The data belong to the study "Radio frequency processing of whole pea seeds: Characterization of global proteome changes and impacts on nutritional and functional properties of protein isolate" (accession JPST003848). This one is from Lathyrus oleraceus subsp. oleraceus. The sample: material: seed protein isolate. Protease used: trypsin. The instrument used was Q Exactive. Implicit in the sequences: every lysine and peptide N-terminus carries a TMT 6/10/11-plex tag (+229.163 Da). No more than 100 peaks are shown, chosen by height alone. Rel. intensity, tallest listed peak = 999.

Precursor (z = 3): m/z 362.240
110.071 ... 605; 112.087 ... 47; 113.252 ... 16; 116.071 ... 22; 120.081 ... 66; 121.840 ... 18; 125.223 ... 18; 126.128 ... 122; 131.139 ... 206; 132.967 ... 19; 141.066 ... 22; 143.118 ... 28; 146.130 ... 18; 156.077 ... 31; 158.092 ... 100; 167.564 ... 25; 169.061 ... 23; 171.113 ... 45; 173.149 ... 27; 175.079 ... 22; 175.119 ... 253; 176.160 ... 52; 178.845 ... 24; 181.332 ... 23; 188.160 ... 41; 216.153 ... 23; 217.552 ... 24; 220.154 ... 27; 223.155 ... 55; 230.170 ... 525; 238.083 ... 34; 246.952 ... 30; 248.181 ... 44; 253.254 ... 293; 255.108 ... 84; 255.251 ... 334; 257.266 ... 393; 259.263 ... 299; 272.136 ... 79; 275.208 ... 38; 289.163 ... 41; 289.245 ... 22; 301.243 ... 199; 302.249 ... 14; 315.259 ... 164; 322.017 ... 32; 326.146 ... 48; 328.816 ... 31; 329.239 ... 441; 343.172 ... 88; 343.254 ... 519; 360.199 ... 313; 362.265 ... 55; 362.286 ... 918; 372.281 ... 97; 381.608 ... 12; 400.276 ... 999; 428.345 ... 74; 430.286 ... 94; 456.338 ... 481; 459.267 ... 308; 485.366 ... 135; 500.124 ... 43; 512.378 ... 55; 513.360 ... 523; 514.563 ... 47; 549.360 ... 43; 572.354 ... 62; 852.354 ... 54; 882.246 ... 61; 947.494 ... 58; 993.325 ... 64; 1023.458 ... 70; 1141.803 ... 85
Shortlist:
1. VALLVANR (confident, 99%)
Calculated mass: 1083.6967 Da
Explained intensity: 44%
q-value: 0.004
From protein: EF-hand domain-containing protein (KIW84_074077, A0A9D4VT33)
Observed mass: 1083.698 Da
Order not shown by the fragments: none
Peak labels: 112.087 imm(R-NH3), 126.128 tag reporter, 131.139 tag reporter, 143.118 internal-VA-CO, 158.092 y1-NH3, 171.113 internal-VA, 175.119 y1, 230.170 cleaved tag, 272.136 y2-NH3, 289.163 y2, 301.243 a1, 302.249 a1 M+1, 329.239 b1, 343.172 y3-NH3, 360.199 y3, 372.281 a2, 400.276 b2, 459.267 y4, 485.366 a3, 513.360 b3, 572.354 y5